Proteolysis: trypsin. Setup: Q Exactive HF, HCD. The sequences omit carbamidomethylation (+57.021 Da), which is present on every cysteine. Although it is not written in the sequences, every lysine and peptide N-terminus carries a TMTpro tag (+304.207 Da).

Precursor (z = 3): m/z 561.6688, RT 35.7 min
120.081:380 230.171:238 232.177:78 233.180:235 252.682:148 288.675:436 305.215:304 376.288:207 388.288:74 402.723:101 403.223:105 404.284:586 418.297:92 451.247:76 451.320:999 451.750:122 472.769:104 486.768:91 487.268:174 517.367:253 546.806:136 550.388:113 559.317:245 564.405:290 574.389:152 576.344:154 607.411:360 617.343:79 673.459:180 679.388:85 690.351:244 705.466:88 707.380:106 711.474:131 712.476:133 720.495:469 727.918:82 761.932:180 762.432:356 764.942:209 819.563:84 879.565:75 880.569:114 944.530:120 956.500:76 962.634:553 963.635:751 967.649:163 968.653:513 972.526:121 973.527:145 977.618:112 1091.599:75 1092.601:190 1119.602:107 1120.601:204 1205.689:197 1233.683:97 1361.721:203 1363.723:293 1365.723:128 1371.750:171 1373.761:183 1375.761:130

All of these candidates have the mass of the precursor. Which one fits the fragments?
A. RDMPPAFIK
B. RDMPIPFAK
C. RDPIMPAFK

Answer: A
For the b and y ions, the match counts are 12 for A, 6 for B and 3 for C.

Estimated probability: 99%
Interpreted peaks: {"451.320": "y1", "288.675": "b2^2", "120.081": "imm(F)", "305.215": "intact tag", "564.405": "y2", "559.317": "b2-NH3", "690.351": "b3-NH3", "576.344": "b2", "973.527": "b6 iso1", "711.474": "y3", "972.526": "b6", "944.530": "a6", "1119.602": "b7", "707.380": "b3", "402.723": "b4^2", "486.768": "b6^2", "679.388": "a3", "451.247": "b5^2", "1091.599": "a7", "879.565": "y5"}